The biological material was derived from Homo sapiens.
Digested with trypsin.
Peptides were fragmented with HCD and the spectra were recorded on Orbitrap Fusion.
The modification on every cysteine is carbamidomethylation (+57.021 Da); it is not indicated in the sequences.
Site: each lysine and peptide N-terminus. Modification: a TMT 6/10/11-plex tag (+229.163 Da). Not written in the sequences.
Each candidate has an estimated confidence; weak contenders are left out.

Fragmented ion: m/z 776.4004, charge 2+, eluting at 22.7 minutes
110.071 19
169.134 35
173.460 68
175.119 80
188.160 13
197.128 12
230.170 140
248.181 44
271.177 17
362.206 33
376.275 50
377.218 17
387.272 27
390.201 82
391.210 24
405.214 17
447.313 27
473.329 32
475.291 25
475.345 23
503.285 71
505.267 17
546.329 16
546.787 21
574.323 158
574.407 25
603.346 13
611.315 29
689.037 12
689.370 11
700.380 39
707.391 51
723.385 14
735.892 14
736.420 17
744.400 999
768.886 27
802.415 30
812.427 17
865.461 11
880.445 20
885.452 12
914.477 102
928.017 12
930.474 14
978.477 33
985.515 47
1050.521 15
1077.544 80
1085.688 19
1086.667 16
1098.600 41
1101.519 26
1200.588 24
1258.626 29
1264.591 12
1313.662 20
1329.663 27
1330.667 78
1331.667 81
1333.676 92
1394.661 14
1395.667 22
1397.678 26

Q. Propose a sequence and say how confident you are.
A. CLAPMM[Oxidation]SEVIR 90%; alternatively CLAPM[Oxidation]MSEVIR 5%

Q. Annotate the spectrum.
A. y(1) (175.119) | cleaved tag (230.170) | y(2)-NH3 (271.177) | a(1) (362.206) | y(3) (387.272) | b(1) (390.201) | a(2) (475.291) | b(2) (503.285) | a(3) (546.329) | b(3) (574.323) | y(5) (603.346) | precursor-CH4SO++ (744.400) | b(5) (802.415) | b(6)-CH4SO (885.452) | y(8)-CH4SO (914.477) | y(8) (978.477) | y(9)-CH4SO (985.515) | y(10)-CH4SO (1098.600) | b(9)-CH4SO (1200.588) | b(9) (1264.591)

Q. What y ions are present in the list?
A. y1, y3, y5 and y8.

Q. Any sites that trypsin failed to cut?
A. The peptide contains none.

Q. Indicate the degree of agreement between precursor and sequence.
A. The calculated value is m/z 776.3984, and the resulting error is +2.6 ppm.

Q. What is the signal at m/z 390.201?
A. What appears at m/z 390.201 is b(1), namely the first residue (C), charge 1+.